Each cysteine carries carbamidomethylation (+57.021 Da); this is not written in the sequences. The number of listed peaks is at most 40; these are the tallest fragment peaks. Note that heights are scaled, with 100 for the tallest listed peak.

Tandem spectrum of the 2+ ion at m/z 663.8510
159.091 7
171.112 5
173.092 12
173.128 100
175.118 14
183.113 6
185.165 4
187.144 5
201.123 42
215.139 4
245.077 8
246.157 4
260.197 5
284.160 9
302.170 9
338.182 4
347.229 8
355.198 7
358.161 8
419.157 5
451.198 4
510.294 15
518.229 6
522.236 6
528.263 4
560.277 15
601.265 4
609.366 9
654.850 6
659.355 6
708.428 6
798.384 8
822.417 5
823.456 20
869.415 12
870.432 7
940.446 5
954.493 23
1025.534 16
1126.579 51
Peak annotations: {"y2 +LK": 260.197, "y3 +S": 347.229, "y4 +Y": 510.294, "y5 +V": 609.366, "y6 +V": 708.428, "y7 +D": 823.456, "y8 +M": 954.493, "y9 +A": 1025.534, "y10 +T": 1126.579, "b2 +TV": 201.123, "b3 +T": 302.170, "b2-H2O": 183.113, "b3-H2O": 284.160, "b4-H2O": 355.198, "b6-H2O": 601.265, "a2": 173.128, "precursor-H2O++": 654.850, "internal-TA": 173.092, "internal-TAMD": 419.157}
Putative IDs:
  TVTAMDVVYSLK (prob. 99%)
PTMs: none
Matched intensity: 72%
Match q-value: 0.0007
Order not fixed by the main ion series: T1-V2, L11-K12

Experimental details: The sample originates from Nicotiana benthamiana. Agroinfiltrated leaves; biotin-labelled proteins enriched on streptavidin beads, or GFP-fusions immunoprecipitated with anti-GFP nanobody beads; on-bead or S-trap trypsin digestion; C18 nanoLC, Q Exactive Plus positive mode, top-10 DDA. Recorded for this sample: material: leaf; treatment: biotin labelling; time: 30 min; extract: streptavidin enrichment of biotinylated proteins. The protein sample was treated with trypsin for digestion. Peptide fragmentation: HCD.